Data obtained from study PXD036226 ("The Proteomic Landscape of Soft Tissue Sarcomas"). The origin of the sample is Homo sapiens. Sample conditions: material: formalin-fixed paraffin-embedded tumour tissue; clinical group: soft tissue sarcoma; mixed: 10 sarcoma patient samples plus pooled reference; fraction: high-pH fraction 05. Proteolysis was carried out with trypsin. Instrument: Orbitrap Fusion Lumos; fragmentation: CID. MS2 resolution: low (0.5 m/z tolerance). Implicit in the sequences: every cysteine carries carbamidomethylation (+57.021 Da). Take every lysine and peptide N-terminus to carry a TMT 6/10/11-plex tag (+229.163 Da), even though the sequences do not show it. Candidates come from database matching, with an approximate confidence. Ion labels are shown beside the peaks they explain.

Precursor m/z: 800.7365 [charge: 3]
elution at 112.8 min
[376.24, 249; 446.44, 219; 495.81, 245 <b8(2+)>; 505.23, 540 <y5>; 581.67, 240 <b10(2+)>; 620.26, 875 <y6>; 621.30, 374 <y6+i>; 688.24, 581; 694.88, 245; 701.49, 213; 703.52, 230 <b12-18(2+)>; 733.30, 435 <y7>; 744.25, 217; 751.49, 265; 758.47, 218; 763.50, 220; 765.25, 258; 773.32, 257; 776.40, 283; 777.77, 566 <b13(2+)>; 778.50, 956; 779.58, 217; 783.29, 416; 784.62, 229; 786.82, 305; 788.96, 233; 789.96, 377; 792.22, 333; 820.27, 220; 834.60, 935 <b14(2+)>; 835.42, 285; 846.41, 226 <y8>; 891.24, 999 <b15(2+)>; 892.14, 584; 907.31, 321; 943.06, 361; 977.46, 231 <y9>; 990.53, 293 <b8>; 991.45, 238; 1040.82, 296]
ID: GDSALFAVN[Deamidated]GFNMLIN[Deamidated]GGSER
Probability: 75%
Also possible: GDSALFAVNGFN[Deamidated]MLIN[Deamidated]GGSER, probability 5%; something else, probability 20%
Source protein: Microtubule-associated protein 1B (MAP1B, P46821)
Location: 270-290
Organism: Homo sapiens